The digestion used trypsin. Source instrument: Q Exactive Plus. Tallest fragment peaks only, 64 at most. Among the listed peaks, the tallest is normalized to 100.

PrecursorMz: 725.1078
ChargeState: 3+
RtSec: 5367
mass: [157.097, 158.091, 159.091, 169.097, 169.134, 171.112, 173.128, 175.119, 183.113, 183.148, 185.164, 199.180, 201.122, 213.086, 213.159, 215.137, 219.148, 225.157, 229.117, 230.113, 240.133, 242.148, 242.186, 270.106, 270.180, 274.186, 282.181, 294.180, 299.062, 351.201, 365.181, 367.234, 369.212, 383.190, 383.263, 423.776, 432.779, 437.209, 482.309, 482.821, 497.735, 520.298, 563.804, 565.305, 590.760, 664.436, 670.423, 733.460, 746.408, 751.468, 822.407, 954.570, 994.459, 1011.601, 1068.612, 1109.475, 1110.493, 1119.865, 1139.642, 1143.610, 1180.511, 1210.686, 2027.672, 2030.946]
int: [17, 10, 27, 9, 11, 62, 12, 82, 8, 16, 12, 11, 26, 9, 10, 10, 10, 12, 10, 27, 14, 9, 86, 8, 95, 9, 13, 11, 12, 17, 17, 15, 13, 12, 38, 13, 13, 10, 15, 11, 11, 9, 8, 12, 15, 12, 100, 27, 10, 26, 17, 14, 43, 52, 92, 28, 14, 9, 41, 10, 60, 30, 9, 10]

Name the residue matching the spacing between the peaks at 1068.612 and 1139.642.
The interval measures 71.030 and matches alanine (A), residue mass 71.037.

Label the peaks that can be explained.
175.12: y1; 274.19: y2; 670.42: y6; 954.57: y9; 1068.61: y11; 1139.64: y12; 1210.69: y13; 171.11: b1; 270.18: b2; 383.26: b3; 664.44: b6; 751.47: b7; 158.09: y1-NH3; 733.46: b7-H2O; 242.19: a2; 169.10: int(PA); 173.13: int(LS-CO); 183.11: int(LS-H2O); 185.16: int(VL-CO); 201.12: int(LS); 213.16: int(VL); 242.15: int(VAA); 282.18: int(LPA); 369.21: int(PALS)

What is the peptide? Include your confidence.
1. [Carbamidomethyl]-LVLPALSLVAAGGGNLPSLVVR, very likely

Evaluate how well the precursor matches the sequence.
Taking 725.1071 as the calculated m/z, the error equals +1.0 ppm.